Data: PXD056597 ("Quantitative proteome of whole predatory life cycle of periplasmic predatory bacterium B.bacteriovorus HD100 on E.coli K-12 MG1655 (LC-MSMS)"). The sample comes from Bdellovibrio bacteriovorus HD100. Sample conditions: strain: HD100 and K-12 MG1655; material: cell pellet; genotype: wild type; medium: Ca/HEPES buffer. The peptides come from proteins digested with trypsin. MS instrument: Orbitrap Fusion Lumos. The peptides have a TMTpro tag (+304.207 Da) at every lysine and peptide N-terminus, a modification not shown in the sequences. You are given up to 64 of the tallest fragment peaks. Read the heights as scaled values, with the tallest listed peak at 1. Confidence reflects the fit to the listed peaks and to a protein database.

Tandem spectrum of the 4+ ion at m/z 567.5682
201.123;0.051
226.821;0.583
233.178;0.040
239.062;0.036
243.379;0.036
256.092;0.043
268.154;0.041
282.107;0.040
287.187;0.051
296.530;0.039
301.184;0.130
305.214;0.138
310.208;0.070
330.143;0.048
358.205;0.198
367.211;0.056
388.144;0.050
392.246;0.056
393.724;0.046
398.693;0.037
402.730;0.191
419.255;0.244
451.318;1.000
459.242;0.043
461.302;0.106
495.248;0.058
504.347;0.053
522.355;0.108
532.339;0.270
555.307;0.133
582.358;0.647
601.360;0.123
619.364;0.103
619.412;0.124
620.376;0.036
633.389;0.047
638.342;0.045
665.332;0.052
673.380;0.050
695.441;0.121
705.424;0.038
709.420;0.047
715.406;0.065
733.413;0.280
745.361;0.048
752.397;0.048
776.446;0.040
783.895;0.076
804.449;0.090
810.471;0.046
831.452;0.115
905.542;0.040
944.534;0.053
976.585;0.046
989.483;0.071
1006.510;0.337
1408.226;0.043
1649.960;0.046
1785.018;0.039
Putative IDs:
#1 GVPDSALPSYASAQPAK | 0.99
Monoisotopic mass: 2266.2454 Da; Precursor error: -0.8 ppm; Protein match: DUF192 domain-containing protein (Bd0062, Q6MRL5); Residues: 101-117; Precursor neutral mass: 2266.244 Da; Order taken from the database: G1-V2, P3-D4, S5-A6, P8-Y10, S12-Q14
Marked peaks:
201.123;0.051 "none"
226.821;0.583 "none"
233.178;0.040 "none"
239.062;0.036 "none"
243.379;0.036 "none"
256.092;0.043 "none"
268.154;0.041 "none"
282.107;0.040 "none"
287.187;0.051 "none"
296.530;0.039 "none"
301.184;0.130 "none"
305.214;0.138 "whole tag"
310.208;0.070 "y3++"
330.143;0.048 "none"
358.205;0.198 "none"
367.211;0.056 "none"
388.144;0.050 "none"
392.246;0.056 "none"
393.724;0.046 "none"
398.693;0.037 "none"
402.730;0.191 "none"
419.255;0.244 "none"
451.318;1.000 "y1"
459.242;0.043 "none"
461.302;0.106 "b2"
495.248;0.058 "none"
504.347;0.053 "y2-H2O"
522.355;0.108 "y2"
532.339;0.270 "none"
555.307;0.133 "none"
582.358;0.647 "none"
601.360;0.123 "none"
619.364;0.103 "none"
619.412;0.124 "y3"
620.376;0.036 "none"
633.389;0.047 "none"
638.342;0.045 "none"
665.332;0.052 "none"
673.380;0.050 "b4"
695.441;0.121 "none"
705.424;0.038 "none"
709.420;0.047 "none"
715.406;0.065 "none"
733.413;0.280 "none"
745.361;0.048 "none"
752.397;0.048 "none"
776.446;0.040 "none"
783.895;0.076 "none"
804.449;0.090 "none"
810.471;0.046 "none"
831.452;0.115 "b6"
905.542;0.040 "y6"
944.534;0.053 "b7"
976.585;0.046 "y7"
989.483;0.071 "none"
1006.510;0.337 "none"
1408.226;0.043 "none"
1649.960;0.046 "none"
1785.018;0.039 "none"
Another precursor seems to contribute: NLSNASDLMK [z=3] - b2 532.339, y2 582.358, y3 695.441, b4 733.413, b5 804.449, y4 810.471, b7 1006.510